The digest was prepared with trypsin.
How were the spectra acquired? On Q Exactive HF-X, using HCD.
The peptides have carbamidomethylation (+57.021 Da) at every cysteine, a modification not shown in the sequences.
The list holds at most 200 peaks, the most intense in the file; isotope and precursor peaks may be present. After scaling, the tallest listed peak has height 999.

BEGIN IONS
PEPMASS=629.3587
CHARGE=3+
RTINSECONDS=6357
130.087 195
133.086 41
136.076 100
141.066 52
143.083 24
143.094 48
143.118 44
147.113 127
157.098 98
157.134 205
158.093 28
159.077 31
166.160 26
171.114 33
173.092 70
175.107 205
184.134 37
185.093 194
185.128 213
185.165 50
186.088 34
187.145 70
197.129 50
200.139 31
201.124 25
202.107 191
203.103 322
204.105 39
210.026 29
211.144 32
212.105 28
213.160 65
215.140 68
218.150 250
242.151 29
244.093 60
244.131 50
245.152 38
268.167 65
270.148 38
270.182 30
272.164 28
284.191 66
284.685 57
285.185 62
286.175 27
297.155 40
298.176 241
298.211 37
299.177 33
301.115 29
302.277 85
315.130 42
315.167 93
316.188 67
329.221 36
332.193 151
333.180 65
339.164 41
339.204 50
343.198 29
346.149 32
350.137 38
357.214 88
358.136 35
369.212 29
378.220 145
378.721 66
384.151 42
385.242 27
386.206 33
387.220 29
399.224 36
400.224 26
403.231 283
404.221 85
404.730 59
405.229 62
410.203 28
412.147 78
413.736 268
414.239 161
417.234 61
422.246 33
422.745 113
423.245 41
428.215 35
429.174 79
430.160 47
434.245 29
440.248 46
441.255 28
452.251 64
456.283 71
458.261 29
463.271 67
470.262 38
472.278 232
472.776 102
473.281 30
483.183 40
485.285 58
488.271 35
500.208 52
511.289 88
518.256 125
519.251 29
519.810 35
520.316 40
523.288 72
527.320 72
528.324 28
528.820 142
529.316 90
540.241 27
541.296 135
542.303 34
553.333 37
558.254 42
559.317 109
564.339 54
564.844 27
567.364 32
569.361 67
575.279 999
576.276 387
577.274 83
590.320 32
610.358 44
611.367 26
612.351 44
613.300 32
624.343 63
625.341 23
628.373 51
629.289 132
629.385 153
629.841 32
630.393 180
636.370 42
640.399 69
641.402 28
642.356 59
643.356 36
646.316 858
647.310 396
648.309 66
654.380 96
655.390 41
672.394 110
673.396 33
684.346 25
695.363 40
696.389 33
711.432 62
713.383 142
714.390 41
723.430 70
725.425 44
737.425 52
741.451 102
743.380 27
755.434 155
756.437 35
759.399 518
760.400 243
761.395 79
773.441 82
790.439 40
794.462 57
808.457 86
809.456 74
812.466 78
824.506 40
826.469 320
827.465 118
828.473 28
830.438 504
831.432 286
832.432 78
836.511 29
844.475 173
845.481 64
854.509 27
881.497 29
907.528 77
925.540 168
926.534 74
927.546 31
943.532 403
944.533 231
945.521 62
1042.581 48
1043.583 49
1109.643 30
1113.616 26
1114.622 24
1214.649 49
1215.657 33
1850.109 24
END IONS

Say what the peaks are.
147.113 y1, 218.150 y2, 332.193 y3, 403.231 y4, 518.256 y5, 575.279 y6, 646.316 y7, 759.399 y8, 830.438 y9, 1042.581 y11, 1113.616 y12, 203.103 b2, 316.188 b3, 417.234 b4, 488.271 b5, 672.394 b7, 773.441 b8, 844.475 b9, 130.087 y1-NH3, 200.139 y2-H2O, 201.124 y2-NH3, 315.167 y3-NH3, 386.206 y4-NH3, 558.254 y6-NH3, 185.093 b2-H2O, 298.176 b3-H2O, 399.224 b4-H2O, 470.262 b5-H2O, 541.296 b6-H2O, 654.380 b7-H2O, 755.434 b8-H2O, 826.469 b9-H2O, 925.540 b10-H2O, 175.107 a2, 943.532 p²⁺, 143.083 internal AA, 143.118 internal AV-CO, 157.134 internal AI-CO, 158.093 internal AN-CO, 171.114 internal AV, 173.092 internal TA, 185.128 internal AI, 185.165 internal VL-CO, 186.088 internal AN, 187.145 internal TL-CO, 197.129 internal TL-H2O, 213.160 internal VL, 215.140 internal TL, 242.151 internal LAG, 244.093 internal AGD, 244.131 internal TAA, 268.167 internal LTA-H2O, 286.175 internal LTA, 298.211 internal LAL, 301.115 internal DAN, 315.130 internal AGDA, 357.214 internal LTAA, 358.136 internal GDAN, 385.242 internal ITAV, 204.105 b2 13C, 299.177 b3-H2O 13C, 542.303 b6-H2O 13C, 655.390 b7-H2O 13C, 673.396 b7 13C, 756.437 b8-H2O 13C, 760.400 y8 13C, 827.465 b9-H2O 13C, 828.473 b9-H2O 13C2, 845.481 b9 13C, 1043.583 y11 13C, 1114.622 y12 13C

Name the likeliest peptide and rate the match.
TTLTAAITAVLALAGDANAK (secure, 99%)

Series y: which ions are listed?
y1, y2, y3, y4, y5, y6, y7, y8, y9, y11 and y12.